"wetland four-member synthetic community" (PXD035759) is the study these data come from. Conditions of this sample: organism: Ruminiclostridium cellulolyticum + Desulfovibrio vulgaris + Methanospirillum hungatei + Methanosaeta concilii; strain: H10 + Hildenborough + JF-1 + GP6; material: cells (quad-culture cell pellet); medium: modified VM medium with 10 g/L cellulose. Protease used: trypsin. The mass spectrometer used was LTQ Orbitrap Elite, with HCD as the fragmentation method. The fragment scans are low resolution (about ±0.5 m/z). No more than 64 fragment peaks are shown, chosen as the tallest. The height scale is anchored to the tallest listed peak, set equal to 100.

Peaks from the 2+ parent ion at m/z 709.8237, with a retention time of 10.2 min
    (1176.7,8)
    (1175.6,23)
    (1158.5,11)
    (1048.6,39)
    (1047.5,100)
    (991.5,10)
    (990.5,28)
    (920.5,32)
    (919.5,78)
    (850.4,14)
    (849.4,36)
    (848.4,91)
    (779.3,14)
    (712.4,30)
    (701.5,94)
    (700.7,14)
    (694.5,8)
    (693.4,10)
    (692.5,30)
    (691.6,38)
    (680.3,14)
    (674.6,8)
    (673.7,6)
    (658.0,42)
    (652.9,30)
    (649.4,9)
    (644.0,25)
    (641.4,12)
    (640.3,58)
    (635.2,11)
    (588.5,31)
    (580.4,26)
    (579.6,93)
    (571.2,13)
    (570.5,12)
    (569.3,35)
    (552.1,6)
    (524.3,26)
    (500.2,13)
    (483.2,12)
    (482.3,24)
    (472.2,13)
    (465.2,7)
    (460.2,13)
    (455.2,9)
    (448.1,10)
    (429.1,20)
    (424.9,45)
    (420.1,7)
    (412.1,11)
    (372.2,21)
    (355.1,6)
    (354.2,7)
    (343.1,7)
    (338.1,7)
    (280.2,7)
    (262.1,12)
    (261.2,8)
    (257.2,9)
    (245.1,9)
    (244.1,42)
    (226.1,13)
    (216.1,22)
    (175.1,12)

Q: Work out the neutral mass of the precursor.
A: Neutral mass: 1417.633 Da; formula: (m/z − 1.00728) × 2.

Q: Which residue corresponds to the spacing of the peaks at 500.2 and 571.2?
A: It works out to 71.0, which fits alanine (A) (residue mass 71.0).

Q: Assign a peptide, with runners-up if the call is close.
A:
  NEQGAAHAASGYSR, 99%

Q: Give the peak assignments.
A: y(1) (175.1), y(2) (262.1), y(5) (569.3), y(6) (640.3), y(8) (848.4), y(8)(2+) (424.9), y(9) (919.5), y(10) (990.5), y(11) (1047.5), y(11)(2+) (524.3), y(12) (1175.6), y(12)(2+) (588.5), y(13)(2+) (652.9), b(2) (244.1), b(3) (372.2), b(4) (429.1), b(5) (500.2), b(6) (571.2), b(8) (779.3), y(4)-NH3 (465.2), y(12)-NH3 (1158.5), b(2)-H2O (226.1), b(3)-H2O (354.2), a(2) (216.1), a(5) (472.2), a(7) (680.3), y(9)(2+) or b(10)-H2O(2+) (460.2), y(4) or b(5)-H2O (482.3), precursor-H2O(2+) (700.7), y(5) M+1 (570.5), y(6) M+1 (641.4), y(8) M+1 (849.4), y(9) M+1 (920.5), y(10) M+1 (991.5), y(11) M+1 (1048.6), y(12) M+1 (1176.7)

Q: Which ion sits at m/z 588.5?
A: m/z 588.5, ion y(12)(2+), the last 12 residues (QGAAHAASGYSR), charge 2+.

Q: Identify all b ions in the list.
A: b2, b3, b4, b5, b6 and b8.

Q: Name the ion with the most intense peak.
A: mz=1047.5; ion=y(11); description=the last 11 residues (GAAHAASGYSR), charge 1+

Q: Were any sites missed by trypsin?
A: No missed cleavages.